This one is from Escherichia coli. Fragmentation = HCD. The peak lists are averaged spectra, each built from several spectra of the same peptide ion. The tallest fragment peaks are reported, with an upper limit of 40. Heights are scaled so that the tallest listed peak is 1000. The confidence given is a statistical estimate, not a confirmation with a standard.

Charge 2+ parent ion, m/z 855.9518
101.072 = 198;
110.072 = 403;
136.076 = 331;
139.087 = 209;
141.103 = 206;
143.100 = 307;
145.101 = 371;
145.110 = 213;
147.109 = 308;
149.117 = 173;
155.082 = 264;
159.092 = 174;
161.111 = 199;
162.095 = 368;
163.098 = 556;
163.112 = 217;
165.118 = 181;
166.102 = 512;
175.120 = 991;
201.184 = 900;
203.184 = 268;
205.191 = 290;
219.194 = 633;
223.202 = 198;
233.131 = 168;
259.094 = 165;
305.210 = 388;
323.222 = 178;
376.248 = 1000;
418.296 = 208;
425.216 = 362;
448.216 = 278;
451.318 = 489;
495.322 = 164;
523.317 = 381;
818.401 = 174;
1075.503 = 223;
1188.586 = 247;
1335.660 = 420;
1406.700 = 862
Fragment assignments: imm(Q) = 101.072 | y1 = 175.120 | intact tag = 305.210 | b1 = 376.248 | y4 = 448.216 | a2 = 495.322 | b2 = 523.317 | y7 = 818.401 | y9 = 1075.503 | y10 = 1188.586 | y11 = 1335.660
Peptide call: [iTRAQ8plex]-AFLQELQEASDR
Chance of being right: 99%
Competing matches: none
Formula: C67[13C]7H119N20[15N]O25 | Calculated monoisotopic mass: 1709.8891 Da | Protein's organism: Escherichia coli | Order taken from the database: Q4-E5, L6-E8, A9-D11